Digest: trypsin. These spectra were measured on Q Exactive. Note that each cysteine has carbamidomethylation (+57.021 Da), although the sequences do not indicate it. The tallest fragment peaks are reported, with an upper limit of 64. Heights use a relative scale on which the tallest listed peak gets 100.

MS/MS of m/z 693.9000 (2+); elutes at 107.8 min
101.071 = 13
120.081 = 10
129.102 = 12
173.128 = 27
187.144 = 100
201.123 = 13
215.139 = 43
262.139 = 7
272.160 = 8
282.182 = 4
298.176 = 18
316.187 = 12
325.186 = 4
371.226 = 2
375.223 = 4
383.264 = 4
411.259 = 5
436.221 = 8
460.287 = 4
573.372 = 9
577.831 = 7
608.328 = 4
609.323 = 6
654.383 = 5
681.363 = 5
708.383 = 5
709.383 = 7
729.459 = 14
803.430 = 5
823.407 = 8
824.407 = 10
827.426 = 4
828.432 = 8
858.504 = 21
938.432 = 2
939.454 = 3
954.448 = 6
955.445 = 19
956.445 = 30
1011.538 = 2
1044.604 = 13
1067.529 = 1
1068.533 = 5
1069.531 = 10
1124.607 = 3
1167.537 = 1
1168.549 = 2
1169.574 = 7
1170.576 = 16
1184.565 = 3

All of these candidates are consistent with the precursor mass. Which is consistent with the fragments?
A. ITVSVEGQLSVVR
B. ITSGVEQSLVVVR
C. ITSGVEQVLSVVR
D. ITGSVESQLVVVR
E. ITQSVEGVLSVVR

Answer: E

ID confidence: confident
Peak identities:
ion	m/z
y4	460.287
y5	573.372
y7	729.459
y8	858.504
y10	1044.604
b2	215.139
y11-H2O++	577.831
b3-H2O	325.186
a2	187.144
imm Q	101.071